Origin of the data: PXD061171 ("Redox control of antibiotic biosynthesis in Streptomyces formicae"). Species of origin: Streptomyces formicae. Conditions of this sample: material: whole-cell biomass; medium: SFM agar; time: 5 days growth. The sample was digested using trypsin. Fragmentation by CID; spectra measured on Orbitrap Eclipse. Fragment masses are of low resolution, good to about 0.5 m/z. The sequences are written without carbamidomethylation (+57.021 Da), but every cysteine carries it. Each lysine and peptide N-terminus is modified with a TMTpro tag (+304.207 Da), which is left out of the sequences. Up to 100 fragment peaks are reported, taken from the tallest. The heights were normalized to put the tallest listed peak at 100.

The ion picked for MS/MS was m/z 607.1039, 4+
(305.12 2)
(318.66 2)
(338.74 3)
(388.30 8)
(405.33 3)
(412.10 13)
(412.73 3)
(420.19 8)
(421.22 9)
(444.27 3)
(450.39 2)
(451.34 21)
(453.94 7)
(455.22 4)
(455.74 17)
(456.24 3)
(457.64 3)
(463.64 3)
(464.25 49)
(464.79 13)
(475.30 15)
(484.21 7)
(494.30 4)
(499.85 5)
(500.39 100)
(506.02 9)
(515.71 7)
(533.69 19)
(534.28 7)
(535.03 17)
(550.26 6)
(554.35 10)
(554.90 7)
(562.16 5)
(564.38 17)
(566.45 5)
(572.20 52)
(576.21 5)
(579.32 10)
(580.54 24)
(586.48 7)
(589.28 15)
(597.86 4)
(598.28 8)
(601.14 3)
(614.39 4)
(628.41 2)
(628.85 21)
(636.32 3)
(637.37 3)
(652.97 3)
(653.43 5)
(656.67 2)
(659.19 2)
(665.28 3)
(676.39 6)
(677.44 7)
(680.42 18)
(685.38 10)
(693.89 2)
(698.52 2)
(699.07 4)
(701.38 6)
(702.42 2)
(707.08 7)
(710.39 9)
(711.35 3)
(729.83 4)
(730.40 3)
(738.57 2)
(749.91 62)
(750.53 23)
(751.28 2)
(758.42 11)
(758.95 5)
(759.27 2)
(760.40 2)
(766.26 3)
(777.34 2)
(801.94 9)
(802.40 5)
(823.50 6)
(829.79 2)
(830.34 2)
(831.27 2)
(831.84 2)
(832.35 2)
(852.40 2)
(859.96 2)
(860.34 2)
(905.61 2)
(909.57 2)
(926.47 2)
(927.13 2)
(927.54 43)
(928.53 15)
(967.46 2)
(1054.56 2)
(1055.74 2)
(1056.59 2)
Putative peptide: NAYGISGVKPESYK
Confidence in the match: almost certain, 99%
Mass error: +1.3 ppm | Intensity explained: 36% | Observed mass: 2424.386 Da | Order taken from the database: N1-Y3, P10-E11
Ion assignments:
451.34: y1
464.25: y5^2
475.30: b7-H2O^2
506.02: y8^3
533.69: b8^2
535.03: y9^3
614.39: y2
653.43: b3
680.42: y6^2
701.38: y3
702.42: y3+i
710.39: b4
711.35: b4+i
749.91: b9^2
758.42: y8^2
801.94: y9^2
823.50: b5
927.54: y5
928.53: y5+i
967.46: b7